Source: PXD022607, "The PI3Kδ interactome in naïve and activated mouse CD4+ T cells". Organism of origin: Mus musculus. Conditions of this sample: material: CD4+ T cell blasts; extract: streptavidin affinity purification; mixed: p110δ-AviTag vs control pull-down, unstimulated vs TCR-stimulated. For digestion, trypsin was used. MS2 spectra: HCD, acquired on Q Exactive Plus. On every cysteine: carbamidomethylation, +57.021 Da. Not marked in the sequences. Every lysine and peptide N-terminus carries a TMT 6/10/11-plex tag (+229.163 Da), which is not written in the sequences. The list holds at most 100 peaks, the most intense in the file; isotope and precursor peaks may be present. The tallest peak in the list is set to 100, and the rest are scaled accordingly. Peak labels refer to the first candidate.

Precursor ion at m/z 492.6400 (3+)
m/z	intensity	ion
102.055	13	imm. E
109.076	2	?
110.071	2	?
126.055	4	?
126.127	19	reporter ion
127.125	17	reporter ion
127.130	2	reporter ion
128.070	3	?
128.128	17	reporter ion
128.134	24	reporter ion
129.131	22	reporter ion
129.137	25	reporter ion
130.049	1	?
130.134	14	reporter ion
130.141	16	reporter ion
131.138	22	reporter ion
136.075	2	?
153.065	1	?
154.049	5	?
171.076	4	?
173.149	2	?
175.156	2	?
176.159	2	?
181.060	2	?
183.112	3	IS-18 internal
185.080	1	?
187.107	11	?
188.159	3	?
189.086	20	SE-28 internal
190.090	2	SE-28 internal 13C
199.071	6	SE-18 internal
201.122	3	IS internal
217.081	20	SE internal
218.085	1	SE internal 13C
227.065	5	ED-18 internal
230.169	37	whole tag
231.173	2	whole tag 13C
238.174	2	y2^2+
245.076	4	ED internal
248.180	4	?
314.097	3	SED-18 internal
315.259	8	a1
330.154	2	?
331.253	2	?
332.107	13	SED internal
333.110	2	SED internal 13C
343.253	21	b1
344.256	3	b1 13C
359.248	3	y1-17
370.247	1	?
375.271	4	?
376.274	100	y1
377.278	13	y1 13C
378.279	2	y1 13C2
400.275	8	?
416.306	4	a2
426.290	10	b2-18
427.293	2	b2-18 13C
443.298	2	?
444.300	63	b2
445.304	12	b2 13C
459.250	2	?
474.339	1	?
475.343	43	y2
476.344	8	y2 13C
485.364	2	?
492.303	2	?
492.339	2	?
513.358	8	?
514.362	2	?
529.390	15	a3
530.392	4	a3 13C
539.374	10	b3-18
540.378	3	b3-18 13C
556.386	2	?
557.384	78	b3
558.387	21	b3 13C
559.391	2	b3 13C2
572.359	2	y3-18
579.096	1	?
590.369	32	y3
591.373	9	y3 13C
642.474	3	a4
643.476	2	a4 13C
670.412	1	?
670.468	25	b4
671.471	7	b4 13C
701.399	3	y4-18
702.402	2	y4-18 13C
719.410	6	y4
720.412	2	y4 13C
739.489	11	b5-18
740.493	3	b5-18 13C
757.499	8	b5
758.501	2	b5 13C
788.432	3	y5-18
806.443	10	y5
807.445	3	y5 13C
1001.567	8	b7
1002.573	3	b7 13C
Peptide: LTLISEDVK
Posterior probability: 99%
PTMs: only the fixed ones
Monoisotopic mass: 1474.9012 Da
Precursor mass error: -2.1 ppm
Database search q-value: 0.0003
Protein's organism: Mus musculus
Order taken from the database: none